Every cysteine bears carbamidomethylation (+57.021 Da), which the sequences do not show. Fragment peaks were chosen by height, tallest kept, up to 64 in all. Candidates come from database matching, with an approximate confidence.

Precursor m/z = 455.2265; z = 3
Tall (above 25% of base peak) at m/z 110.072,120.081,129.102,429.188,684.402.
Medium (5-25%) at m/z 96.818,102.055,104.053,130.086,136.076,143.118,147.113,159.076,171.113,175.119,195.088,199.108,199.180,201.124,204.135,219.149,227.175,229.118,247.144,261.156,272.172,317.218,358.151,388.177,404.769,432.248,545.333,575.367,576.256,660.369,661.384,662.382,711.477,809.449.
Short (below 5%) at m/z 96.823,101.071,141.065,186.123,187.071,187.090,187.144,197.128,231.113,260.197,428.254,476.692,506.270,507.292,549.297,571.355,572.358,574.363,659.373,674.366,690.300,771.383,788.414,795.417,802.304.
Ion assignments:
120.081	imm F
129.102	y1-H2O
429.188	b4
110.072	imm H
147.113	y1
171.113	internal LG
432.248	y4
136.076	imm Y
102.055	imm E
204.135	y2
317.218	y3
130.086	y1-NH3
545.333	y5
358.151	b3
201.124	internal LD-CO
229.118	internal LD
195.088	b2
143.118	internal LG-CO
576.256	b5
674.366	y6
771.383	y7-NH3
690.300	b6
186.123	y2-H2O
788.414	y7
First choice: HGYAFNELDLGK [0.99]
Mass error: +0.6 ppm
Cleavages seen: 10 of 11
From protein: Macrodomain Ori protein (maoP, P0ADN4)
Residues: 38-49
Organism: Escherichia coli

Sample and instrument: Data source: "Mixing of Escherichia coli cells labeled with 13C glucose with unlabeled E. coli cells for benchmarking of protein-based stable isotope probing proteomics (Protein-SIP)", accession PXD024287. Taxonomy: Escherichia coli. For digestion, trypsin was used. Acquired on Q Exactive Plus with HCD.